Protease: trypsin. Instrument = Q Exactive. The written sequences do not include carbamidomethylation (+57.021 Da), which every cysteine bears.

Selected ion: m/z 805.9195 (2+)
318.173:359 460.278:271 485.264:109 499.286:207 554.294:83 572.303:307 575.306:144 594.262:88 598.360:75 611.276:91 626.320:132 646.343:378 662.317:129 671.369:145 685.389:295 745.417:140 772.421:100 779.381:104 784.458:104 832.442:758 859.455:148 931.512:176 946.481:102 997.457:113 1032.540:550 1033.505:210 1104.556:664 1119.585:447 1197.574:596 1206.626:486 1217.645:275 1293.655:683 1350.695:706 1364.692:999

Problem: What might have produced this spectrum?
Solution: VFASSSTVSVADKAIE, probability 99%

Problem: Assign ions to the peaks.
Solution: {"460.278": "y4", "575.306": "y5", "646.343": "y6", "662.317": "b7-18", "745.417": "y7", "832.442": "y8", "931.512": "y9", "1119.585": "y11", "1206.626": "y12", "1293.655": "y13", "1350.695": "b14", "1364.692": "y14"}

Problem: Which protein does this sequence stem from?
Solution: Probable plastid-lipid-associated protein 1, chloroplastic (PAP1, O81439), residues 71 to 86 (other genes whose proteins hold it: 1).